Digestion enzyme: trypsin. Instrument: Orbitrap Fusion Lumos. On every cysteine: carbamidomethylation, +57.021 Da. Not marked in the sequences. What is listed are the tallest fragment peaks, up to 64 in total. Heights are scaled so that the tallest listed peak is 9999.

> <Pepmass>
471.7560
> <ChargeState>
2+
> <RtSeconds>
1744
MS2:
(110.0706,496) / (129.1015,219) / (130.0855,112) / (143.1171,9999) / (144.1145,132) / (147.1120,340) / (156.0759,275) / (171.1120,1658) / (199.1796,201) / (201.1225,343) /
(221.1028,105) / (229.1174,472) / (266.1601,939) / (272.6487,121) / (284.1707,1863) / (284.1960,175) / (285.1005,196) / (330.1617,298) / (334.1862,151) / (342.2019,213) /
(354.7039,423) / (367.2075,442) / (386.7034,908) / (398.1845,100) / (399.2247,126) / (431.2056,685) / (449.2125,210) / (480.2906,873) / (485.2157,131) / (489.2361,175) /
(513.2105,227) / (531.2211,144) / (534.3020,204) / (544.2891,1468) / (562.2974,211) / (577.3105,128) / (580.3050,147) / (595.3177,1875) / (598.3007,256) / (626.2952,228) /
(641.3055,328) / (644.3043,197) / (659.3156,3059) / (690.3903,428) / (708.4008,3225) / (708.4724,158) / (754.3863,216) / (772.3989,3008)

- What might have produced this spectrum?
  1) GILDLM(+15.99)HK (99%)

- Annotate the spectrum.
    143.1171 a2
  708.4008 y6-CH4SO
  659.3156 y5
  772.3989 y6
  595.3177 y5-CH4SO
  284.1707 y2
  171.1120 b2
  544.2891 y4
  266.1601 y2-H2O
  386.7034 y6^2
  480.2906 y4-CH4SO
  431.2056 y3
  110.0706 immonium H
  229.1174 LD internal
  367.2075 y3-CH4SO
  354.7039 y6-CH4SO^2
  201.1225 LD-CO internal
  147.1120 y1
  641.3055 y5-H2O
  330.1617 y5^2
  513.2105 DLM(+15.99)H internal
  129.1015 y1-H2O
  754.3863 y6-H2O
  342.2019 ILD internal
  285.1005 M(+15.99)H internal
  284.1960 b3
  489.2361 LDLM(+15.99) internal
  399.2247 b4
  272.6487 y4^2
  130.0855 y1-NH3
  398.1845 LM(+15.99)H internal

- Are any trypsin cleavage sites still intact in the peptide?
  It has none.

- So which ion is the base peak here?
  At m/z 143.1171 the ion is a2, which denotes the first 2 residues (GI), charge 1+, minus CO.

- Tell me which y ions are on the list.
  y1, y2, y3, y4, y5 and y6.